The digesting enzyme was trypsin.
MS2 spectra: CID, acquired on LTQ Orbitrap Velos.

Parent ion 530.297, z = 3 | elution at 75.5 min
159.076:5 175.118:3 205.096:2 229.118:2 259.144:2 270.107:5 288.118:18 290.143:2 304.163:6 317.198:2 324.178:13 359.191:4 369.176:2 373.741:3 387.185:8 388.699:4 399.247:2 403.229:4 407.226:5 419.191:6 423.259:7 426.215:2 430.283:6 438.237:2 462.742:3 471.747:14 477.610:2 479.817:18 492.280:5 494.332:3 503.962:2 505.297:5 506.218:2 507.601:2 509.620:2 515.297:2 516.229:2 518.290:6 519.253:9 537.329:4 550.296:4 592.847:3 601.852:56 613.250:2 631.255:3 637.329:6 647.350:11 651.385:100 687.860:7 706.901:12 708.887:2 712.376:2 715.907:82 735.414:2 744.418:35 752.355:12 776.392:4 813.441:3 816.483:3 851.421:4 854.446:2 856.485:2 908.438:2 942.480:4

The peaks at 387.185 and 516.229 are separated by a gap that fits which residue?
The two peaks differ by 129.044; this matches glutamate (E), residue mass 129.043.

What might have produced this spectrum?
TGEVEDVLLKGLSTK
Estimated probability: 0.99
Lower-ranked matches: none

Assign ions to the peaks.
{"b2": 159.076, "int(EV)": 229.118, "b3-H2O": 270.107, "b3": 288.118, "y6 2+": 317.198, "a4": 359.191, "b4-H2O": 369.176, "y7 2+": 373.741, "b4": 387.185, "y8 2+": 430.283, "y13 3+": 477.610, "y9 2+": 479.817, "y5": 505.297, "b5": 516.229, "y10 2+": 537.329, "y11-H2O 2+": 592.847, "y11 2+": 601.852, "b6-H2O": 613.250, "b6": 631.255, "y12 2+": 651.385, "y13-H2O 2+": 706.901, "y13 2+": 715.907, "y14-H2O 2+": 735.414, "y14 2+": 744.418}